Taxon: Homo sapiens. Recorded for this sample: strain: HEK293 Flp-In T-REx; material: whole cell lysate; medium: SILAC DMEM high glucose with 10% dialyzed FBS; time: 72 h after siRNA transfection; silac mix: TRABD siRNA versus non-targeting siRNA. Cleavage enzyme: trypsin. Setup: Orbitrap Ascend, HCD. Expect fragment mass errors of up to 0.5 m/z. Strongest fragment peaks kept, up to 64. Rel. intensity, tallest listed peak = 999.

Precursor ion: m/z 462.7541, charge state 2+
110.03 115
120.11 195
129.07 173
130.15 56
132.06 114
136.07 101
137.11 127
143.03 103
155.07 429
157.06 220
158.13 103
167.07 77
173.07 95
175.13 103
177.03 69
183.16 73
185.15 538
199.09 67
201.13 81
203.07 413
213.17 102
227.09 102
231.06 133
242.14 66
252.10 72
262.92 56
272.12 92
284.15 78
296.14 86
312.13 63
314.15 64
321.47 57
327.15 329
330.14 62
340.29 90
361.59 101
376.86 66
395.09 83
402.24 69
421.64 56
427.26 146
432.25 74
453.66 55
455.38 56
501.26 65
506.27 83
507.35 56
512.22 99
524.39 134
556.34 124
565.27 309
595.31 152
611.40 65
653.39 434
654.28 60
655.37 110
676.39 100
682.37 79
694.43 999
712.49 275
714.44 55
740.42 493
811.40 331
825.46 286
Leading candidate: LASPELER[Label:13C(6)15N(4)] (99%)
Elemental formula: C33[13C]6H67N7[15N]4O14
Monoisotopic mass: 923.4952 Da
Matched intensity: 31%
Backbone bonds with an ion: 6 of 7
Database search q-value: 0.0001
Order taken from the database: E7-R8
Fragment assignments:
314.15	y2
427.26	y3
556.34	y4
653.39	y5
327.15	y5^2+
740.42	y6
811.40	y7
272.12	b3
611.40	b6
296.14	y2-H2O
157.06	a2
185.15	y1 or b2
654.28	y5 iso1